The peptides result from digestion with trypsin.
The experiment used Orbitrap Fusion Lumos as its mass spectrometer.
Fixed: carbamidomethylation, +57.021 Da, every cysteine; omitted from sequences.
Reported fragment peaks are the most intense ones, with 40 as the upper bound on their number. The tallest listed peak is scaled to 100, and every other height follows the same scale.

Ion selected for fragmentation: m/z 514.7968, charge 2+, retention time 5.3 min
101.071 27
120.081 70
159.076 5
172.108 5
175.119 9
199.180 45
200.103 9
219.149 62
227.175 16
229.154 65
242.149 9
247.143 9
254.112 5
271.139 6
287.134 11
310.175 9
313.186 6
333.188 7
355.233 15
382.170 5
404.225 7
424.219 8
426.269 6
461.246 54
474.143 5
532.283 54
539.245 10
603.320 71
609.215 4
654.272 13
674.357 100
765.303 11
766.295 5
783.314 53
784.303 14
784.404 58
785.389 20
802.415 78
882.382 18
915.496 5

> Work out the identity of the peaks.
y1 +R: 175.119
y3 +SA: 333.188
y4 +A: 404.225
y5 +G: 461.246
y6 +A: 532.283
y7 +A: 603.320
y8 +A: 674.357
y9 +Q: 802.415
y10 +L: 915.496
b2 +LL: 227.175
b3 +Q: 355.233
b4 +A: 426.269
y9-18: 784.404
y9-17: 785.389
a2: 199.180
AS internal: 159.076
QA-28 internal: 172.108
QA internal: 200.103
LQ internal: 242.149
QAA internal: 271.139
AGAS internal: 287.134
LQA internal: 313.186
immonium Q: 101.071

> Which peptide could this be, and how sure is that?
LLQAAAGASAR [0.99]

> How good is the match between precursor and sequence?
Calculated m/z 514.7960 implies an error of +1.6 ppm.